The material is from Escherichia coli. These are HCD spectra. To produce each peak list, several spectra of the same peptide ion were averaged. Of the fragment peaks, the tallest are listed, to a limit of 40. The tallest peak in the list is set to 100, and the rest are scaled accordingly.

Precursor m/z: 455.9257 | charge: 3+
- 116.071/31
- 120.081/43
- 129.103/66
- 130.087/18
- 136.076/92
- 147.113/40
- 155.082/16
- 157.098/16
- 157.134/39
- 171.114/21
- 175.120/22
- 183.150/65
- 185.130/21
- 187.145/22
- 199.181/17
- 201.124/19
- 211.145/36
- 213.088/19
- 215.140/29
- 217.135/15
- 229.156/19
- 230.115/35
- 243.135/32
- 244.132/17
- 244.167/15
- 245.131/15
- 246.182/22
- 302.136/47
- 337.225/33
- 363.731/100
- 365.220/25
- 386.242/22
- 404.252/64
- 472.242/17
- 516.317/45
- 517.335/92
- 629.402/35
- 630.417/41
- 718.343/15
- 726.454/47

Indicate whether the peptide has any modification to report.
Nope.

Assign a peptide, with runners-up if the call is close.
IGVSDYTILGTVK
Chance of being right: 99%
Alternatives: nothing close

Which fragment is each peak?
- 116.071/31 [?]
- 120.081/43 [?]
- 129.103/66 [y1-H2O]
- 130.087/18 [y1-NH3]
- 136.076/92 [immonium Y]
- 147.113/40 [y1]
- 155.082/16 [?]
- 157.098/16 [?]
- 157.134/39 [?]
- 171.114/21 [b2]
- 175.120/22 [?]
- 183.150/65 [?]
- 185.130/21 [?]
- 187.145/22 [?]
- 199.181/17 [?]
- 201.124/19 [?]
- 211.145/36 [?]
- 213.088/19 [?]
- 215.140/29 [?]
- 217.135/15 [?]
- 229.156/19 [y2-NH3]
- 230.115/35 [?]
- 243.135/32 [?]
- 244.132/17 [internal-GVS]
- 244.167/15 [?]
- 245.131/15 [?]
- 246.182/22 [y2]
- 302.136/47 [internal-VSD]
- 337.225/33 [?]
- 363.731/100 [?]
- 365.220/25 [?]
- 386.242/22 [y4-H2O]
- 404.252/64 [y4]
- 472.242/17 [b5]
- 516.317/45 [?]
- 517.335/92 [y5]
- 629.402/35 [?]
- 630.417/41 [y6]
- 718.343/15 [b7-H2O]
- 726.454/47 [?]